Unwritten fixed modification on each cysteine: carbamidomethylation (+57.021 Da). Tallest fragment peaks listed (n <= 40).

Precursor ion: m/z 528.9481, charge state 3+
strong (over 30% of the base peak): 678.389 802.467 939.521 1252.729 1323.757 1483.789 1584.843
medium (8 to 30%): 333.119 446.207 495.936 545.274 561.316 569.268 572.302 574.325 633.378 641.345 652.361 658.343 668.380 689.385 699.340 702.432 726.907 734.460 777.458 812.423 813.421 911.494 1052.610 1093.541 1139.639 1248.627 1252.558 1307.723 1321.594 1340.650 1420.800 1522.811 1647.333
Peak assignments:
333.119	b3
446.207	b4
561.316	y10-18(2+)
572.302	y5-18
689.385	y6
802.467	y7
939.521	y8
1052.610	y9
1139.639	y10
1252.729	y11
1323.757	y12
1483.789	y13
1584.843	prec
First choice: TCAISIHLVEVSQK - 99%
Molecular formula: C68H117N19O22S
Precursor error: -7.3 ppm
Explained intensity: 51%
Backbone bonds with an ion: 8 of 13
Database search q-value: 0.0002
From protein: Protein arginine methyltransferase NDUFAF7, mitochondrial (Ndufaf7, Q9CWG8)
Residues: 142-155
Species: Mus musculus

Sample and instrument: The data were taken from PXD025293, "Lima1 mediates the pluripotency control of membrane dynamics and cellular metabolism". Organism of origin: Mus musculus. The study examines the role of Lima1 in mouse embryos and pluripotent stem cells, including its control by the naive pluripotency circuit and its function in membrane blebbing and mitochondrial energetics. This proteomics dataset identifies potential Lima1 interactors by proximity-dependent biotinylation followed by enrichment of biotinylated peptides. Sample details: treatment: proximity-dependent biotinylation of Lima1 interactors; extract: anti-biotin antibody enrichment of biotinylated peptides. The protein sample was treated with trypsin for digestion. The spectra were recorded on timsTOF Pro. The peak lists were processed by MaxQuant, which moves fragments of known charge to their 1+ m/z.